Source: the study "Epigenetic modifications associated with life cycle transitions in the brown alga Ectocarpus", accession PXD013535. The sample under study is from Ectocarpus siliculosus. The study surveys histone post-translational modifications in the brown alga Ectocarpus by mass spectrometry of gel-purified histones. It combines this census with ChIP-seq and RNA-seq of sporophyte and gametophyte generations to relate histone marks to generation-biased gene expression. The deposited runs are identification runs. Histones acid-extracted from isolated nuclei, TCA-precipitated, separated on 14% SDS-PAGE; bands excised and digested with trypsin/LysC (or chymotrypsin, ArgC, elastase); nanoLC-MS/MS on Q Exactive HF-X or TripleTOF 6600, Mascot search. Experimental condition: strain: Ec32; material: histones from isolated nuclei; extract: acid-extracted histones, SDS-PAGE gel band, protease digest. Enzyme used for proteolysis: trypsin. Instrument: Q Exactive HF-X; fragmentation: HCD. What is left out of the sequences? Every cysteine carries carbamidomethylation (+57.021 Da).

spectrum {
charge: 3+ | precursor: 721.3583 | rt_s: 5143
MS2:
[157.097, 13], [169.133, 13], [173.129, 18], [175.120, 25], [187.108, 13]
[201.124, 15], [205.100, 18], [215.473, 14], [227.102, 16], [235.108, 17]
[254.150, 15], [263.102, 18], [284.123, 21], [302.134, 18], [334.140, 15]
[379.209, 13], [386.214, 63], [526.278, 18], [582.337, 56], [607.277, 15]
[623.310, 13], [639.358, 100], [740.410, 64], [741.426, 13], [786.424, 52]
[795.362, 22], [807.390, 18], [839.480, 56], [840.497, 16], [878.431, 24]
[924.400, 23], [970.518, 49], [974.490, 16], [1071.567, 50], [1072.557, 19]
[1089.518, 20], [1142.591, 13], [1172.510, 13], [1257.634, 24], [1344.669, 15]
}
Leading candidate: ESLSQLQSTVDGMFGPVPNR
Estimated confidence: 0.90
Mods: none
Calculated mass: 2161.0474 Da
Bond coverage: 7 of 19
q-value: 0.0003
Source protein: Insulysin (Esi_0007_0230, D8LRX2)
Position in protein: 344-363
Order not shown by the fragments: E1-T9, D11-M13, P16-V17, P18-N19
Peak annotations: 175.120: y1, 386.214: y3, 582.337: y5, 639.358: y6, 786.424: y7, 1089.518: y10, 974.490: b9, 254.150: internal GPV